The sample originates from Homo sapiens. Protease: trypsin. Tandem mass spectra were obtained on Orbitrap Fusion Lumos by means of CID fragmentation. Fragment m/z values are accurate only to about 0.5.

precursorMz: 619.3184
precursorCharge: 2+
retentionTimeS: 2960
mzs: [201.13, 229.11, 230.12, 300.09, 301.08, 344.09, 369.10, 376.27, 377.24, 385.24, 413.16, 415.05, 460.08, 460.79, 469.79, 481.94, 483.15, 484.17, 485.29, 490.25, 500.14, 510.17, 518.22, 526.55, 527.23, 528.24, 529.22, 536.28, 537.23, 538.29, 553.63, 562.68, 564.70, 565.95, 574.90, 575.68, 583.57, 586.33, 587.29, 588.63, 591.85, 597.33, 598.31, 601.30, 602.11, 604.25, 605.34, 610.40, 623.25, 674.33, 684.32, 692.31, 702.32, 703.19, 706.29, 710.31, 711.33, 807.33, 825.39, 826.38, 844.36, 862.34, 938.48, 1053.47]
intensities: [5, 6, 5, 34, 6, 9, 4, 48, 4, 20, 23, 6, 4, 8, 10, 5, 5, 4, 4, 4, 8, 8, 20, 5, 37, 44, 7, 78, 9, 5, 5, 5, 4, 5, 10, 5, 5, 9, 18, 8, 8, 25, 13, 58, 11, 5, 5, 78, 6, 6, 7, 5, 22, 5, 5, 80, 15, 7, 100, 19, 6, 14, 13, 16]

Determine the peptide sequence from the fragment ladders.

The precursor sits at m/z 619.3184 with charge 2+, so the neutral mass is 1236.622 Da.

y series, C-terminal residue first, counted from water plus a proton (19.018):
y1 376.27: +357.25 = K(+229.16)
y2 536.28: +160.01 = C(+57.02)
y3 623.25: +86.97 = S
y4 710.31: +87.06 = S
y5 825.39: +115.08 = D
y6 938.48: +113.09 = L/I
y7 1053.47: +114.99 = D
Last y -> MH+ (whole peptide): 184.16 = a gap consistent with A + L/I, or P + S

b ladder as read from the N-terminus, with a proton (1.007) as the base:
b 300.09: +299.08 = a gap consistent with L/I + W
b 528.24: +228.15 = a gap consistent with D + L/I, or E + V, or M + P, or N + N
b 702.32: +174.08 = possibly S + S
b 862.34: +160.02 = C(+57.02)
Step from the final b ion to the whole peptide (MH+ - H2O): 357.28 = K(+229.16)

Combined: <gap 184.16>DLDSSC[+57.0215]K[+229.1629]. These steps give only the mass of each gap. Leu and Ile weigh the same, so both are written L.

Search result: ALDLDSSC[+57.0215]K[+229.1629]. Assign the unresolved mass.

184.16 Da is AL, whose residues add up to 184.121.
Calculated mass 1236.622 Da; observed 1236.622 Da.

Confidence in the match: almost certain
Marked peaks: 376.27: y1+ | 536.28: y2+ | 623.25: y3+ | 710.31: y4+ | 825.39: y5+ | 938.48: y6+ | 469.79: y6++ | 1053.47: y7+ | 527.23: y7++ | 300.09: b3+ | 528.24: b5+ | 702.32: b7+ | 862.34: b8+ | 692.31: y4-H2O+ | 807.33: y5-H2O+ | 460.79: y6-H2O++ | 574.90: y8-H2O++ | 510.17: b5-H2O+ | 597.33: b6-H2O+ | 684.32: b7-H2O+ | 844.36: b8-H2O+ | 385.24: a4+ | 587.29: a6+ | 674.33: a7+ | 413.16: b4+ or y5++ | 518.22: y2-H2O+ or y7-H2O++ | 610.40: precursor-H2O++ | 377.24: y1+ iso1 | 529.22: b5+ iso1 | 537.23: y2+ iso1 | 703.19: b7+ iso1 | 711.33: y4+ iso1 | 826.38: y5+ iso1